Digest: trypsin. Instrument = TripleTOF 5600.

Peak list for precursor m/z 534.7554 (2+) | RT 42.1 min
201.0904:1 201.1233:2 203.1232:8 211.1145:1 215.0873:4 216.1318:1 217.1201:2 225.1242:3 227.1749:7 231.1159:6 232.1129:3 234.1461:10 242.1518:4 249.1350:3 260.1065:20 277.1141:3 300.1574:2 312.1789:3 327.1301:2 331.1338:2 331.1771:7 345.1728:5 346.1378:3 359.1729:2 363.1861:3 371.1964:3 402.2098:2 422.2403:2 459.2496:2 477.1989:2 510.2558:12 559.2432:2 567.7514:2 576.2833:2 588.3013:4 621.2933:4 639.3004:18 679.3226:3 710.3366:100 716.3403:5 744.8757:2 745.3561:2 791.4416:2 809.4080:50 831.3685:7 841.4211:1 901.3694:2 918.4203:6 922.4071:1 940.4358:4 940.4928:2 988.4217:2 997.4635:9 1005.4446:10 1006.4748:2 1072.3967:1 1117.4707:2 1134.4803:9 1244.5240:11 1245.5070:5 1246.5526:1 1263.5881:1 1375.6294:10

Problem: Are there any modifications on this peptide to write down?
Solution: No, none.

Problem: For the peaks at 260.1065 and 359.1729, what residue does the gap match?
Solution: Gap 99.0664: valine (V), residue mass 99.0684.

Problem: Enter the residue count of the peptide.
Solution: Its length is 10 residues.

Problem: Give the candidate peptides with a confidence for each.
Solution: AGMVAEFESK (prob. 99%)

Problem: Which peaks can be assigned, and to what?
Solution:
710.3366: y6+
809.4080: y7+
260.1065: b3+
639.3004: y5+
510.2558: y4+
234.1461: y2+
997.4635: y9+
203.1232: internal-MV-CO
331.1771: a4+
231.1159: internal-MV
345.1728: y3-H2O+
621.2933: y5-H2O+
940.4358: y8+
363.1861: y3+
232.1129: a3+
359.1729: b4+
300.1574: internal-VAE
217.1201: y2-NH3+
477.1989: internal-AEFE
216.1318: y2-H2O+
922.4071: b9+

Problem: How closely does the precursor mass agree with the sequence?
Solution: Error +0.5 ppm vs. calculated m/z 534.7551.

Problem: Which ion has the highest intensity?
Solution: Identity of m/z 710.3366: y6+ - the last 6 residues (AEFESK), charge 1+.

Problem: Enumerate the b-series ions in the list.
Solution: b3, b4 and b9.

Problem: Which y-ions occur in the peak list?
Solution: y2, y3, y4, y5, y6, y7, y8 and y9.